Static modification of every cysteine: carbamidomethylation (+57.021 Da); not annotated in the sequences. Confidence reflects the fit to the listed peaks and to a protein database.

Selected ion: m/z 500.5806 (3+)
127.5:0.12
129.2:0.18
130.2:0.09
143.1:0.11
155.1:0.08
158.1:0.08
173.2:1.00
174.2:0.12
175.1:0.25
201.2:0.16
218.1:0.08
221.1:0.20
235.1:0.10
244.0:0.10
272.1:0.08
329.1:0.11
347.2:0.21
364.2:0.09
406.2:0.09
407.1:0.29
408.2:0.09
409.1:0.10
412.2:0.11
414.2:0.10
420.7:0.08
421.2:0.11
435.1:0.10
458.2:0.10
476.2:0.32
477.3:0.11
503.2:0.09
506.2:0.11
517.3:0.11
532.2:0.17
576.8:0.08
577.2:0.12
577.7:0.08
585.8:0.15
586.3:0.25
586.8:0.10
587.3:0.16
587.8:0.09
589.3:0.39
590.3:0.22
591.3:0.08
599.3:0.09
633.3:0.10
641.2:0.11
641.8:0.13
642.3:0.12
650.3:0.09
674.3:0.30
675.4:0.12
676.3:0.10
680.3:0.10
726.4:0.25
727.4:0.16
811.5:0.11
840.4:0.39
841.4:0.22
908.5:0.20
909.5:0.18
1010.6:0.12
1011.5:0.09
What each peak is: y1 (175.1); y3 (347.2); y4 (476.2); y5 (589.3); y6 (726.4); y6(2+) (364.2); y7 (840.4); y7(2+) (420.7); y9 (1010.6); y9(2+) (506.2); y10(2+) (586.3); y11(2+) (650.3); b2 (201.2); y1-NH3 (158.1); y4-H2O (458.2); y10-H2O(2+) (576.8); a2 (173.2); y7 13C (841.4); y9 13C (1011.5)
Candidate sequences:
* SLECGINHIETAR (confidence 0.99)
Modified residues: only the fixed ones; Molecular formula: C61H102N20O22S; Monoisotopic mass: 1498.7198 Da; Intensity explained: 43%; Protein: Aldo/keto reductase (Tery_4535, Q10W59); Location: 51-63; Observed mass: 1498.720 Da

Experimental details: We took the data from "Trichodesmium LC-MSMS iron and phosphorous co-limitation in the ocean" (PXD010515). Sample species: Trichodesmium erythraeum IMS101. Sample conditions: strain: IMS101. Peptides were produced with trypsin as the protease. The peptides were measured on Orbitrap Fusion. MS2 resolution: low (0.5 m/z tolerance).